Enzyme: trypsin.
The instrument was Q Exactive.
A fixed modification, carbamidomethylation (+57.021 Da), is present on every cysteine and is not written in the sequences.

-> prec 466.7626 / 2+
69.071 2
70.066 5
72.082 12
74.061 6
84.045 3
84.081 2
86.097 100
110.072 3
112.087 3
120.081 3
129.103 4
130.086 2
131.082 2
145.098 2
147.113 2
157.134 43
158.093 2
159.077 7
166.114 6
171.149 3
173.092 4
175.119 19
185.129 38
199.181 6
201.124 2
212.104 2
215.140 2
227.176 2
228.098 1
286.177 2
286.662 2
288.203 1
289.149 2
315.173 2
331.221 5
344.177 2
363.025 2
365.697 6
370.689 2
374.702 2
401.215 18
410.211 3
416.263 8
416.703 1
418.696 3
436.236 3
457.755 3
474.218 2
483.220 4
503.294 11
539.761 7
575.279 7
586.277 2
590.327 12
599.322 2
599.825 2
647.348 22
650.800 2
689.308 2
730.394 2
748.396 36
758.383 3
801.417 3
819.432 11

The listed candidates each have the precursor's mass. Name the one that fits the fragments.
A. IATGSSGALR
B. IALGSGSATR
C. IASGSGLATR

Candidate A, IATGSSGALR.

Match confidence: 99%
Fragment ions: immonium T 74.06 | immonium L/I 86.10 | immonium R-NH3 112.09 | internal-TG-CO 131.08 | internal-AT-CO 145.10 | a2 157.13 | y1-NH3 158.09 | internal-TG 159.08 | internal-AT 173.09 | y1 175.12 | b2 185.13 | b3 286.18 | y6-H2O^2+ 286.66 | y2 288.20 | y7-H2O^2+ 315.17 | y8-H2O^2+ 365.70 | y8^2+ 374.70 | y9-H2O^2+ 401.22 | y4 416.26 | precursor-H2O^2+ 457.76 | y5 503.29 | y6 590.33 | y7 647.35 | y8 748.40 | y9-H2O 801.42 | y9 819.43